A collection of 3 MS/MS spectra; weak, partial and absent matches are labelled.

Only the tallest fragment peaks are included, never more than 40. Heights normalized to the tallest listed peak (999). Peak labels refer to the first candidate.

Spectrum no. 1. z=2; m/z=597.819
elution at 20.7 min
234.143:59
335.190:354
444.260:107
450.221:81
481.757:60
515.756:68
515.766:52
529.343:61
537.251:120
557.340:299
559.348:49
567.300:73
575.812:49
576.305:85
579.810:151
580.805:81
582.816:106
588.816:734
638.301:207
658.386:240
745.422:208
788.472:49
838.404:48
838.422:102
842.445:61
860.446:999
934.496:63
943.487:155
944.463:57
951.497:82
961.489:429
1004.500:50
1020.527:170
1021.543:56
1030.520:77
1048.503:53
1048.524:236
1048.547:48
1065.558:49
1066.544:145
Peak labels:
  234.143 y2
  335.190 y3
  450.221 y4
  537.251 y5
  638.301 y6
  838.422 y8
  951.497 y9
  444.260 b4
  557.340 b5
  658.386 b6
  745.422 b7
  860.446 b8
  961.489 b9
  1048.524 b10
  842.445 b8-H2O
  943.487 b9-H2O
  944.463 b9-NH3
  1030.520 b10-H2O
  515.766 b10-H2O++
  529.343 a5
  1020.527 a10
  588.816 prec-H2O++
Candidates:
  SRISITSDTSK	favoured
Observed mass: 1193.623 Da

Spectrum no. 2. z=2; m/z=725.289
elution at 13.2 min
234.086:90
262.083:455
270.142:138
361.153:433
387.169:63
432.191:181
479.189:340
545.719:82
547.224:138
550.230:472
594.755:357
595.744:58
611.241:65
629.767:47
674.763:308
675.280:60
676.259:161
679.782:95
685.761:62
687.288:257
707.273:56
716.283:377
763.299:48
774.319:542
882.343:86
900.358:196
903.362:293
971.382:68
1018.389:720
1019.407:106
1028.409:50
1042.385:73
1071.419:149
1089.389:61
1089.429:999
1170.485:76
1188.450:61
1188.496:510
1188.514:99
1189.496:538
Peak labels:
  550.230 y5
  687.288 y6
  774.319 y7
  903.362 y8
  1018.389 y9
  1089.429 y10
  1188.496 y11
  594.755 y11++
  674.763 y12++
  262.083 b2
  361.153 b3
  432.191 b4
  547.224 b5
  676.259 b6
  763.299 b7
  900.358 b8
  479.189 b9++
  1071.419 y10-H2O
  1170.485 y11-H2O
  882.343 b8-H2O
  234.086 a2
  716.283 prec-H2O++
  1189.496 y11 iso1
Candidates:
  TC(+57.02)VADESHGGC(+57.02)EK	favoured
Observed mass: 1448.563 Da

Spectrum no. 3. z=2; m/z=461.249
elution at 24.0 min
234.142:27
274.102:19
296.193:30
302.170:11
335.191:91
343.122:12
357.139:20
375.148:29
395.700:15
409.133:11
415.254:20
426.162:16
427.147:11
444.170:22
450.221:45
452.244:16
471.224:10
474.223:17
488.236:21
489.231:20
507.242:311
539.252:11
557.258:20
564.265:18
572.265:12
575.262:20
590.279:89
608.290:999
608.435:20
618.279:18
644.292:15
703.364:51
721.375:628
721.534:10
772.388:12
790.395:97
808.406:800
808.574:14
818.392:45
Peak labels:
  234.142 y2
  335.191 y3
  450.221 y4
  507.242 y5
  608.290 y6
  721.375 y7
  808.406 y8
  415.254 b4
  489.231 y5-H2O
  590.279 y6-H2O
  703.364 y7-H2O
  790.395 y8-H2O
  395.700 y8-H2O++
  296.193 b3-H2O
  452.244 prec-H2O++
  274.102 internal TGD
  302.170 internal SIT
Candidates:
  ISITGDTSK	favoured
Observed mass: 920.483 Da

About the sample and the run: Organism: Candidatus Lokiarchaeum ossiferum. Mild formaldehyde crosslinking, detergent lysis, anti-Lokiactin or IgG magnetic-bead IP; on-bead LysC/trypsin digestion, C18 StageTips; nanoLC (Aurora C18, 60 min gradient) on timsTOF HT in DDA-PASEF mode; FragPipe label-free quantification. Conditions of this sample: material: formaldehyde-crosslinked cell lysate; treatment: IgG beads (control); extract: immunoprecipitation, on-bead digest. Cleaved with trypsin. The instrument in this experiment was timsTOF HT.